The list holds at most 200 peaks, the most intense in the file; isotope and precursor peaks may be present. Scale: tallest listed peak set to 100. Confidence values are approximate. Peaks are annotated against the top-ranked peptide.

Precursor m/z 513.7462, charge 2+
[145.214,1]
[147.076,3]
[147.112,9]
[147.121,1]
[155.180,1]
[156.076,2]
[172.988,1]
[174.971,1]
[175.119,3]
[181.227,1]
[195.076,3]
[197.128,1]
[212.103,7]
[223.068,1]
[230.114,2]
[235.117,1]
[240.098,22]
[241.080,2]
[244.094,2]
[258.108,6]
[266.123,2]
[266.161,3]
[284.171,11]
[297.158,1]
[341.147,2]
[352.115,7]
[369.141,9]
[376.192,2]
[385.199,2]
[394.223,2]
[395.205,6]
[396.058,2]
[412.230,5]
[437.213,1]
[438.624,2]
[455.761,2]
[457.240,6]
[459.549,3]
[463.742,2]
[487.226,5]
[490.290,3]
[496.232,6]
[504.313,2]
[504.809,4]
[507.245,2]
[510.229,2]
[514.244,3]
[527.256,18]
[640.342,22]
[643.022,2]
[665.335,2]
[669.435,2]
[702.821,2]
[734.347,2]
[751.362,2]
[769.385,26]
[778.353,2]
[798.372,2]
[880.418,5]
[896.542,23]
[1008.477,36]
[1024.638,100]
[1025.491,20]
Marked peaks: y1 (147.11); y2 (284.17); y3 (412.23); y4 (527.26); y5 (640.34); y6 (769.39); y6²⁺ (385.20); b2 (258.11); y2-H2O (266.16); y3-NH3 (395.21); y4-NH3 (510.23); y6-H2O²⁺ (376.19); y7-NH3 (880.42); b2-H2O (240.10); b2-NH3 (241.08); b3-H2O (369.14); a2 (230.11)
Top candidate: EQELDQHK, 99%
Molecular formula: C42H67N13O17
Calculated mass: 1025.4778 Da
Share of listed intensity explained: 35%
Species: Homo sapiens
Measured neutral mass: 1025.478 Da

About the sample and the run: The biological source of the sample is Homo sapiens. Sample conditions: strain: HCT116; material: cells; treatment: doxorubicin and biotin; dose: doxorubicin 1 µM; biotin 50 µM; time: 24 h; medium: McCoy's 5A with dialyzed FBS; extract: streptavidin enrichment of biotinylated proteins. The peptides come from proteins digested with trypsin. MS used: Q Exactive. Multiply charged fragments may be listed at their singly charged m/z, since the data were charge-deconvoluted.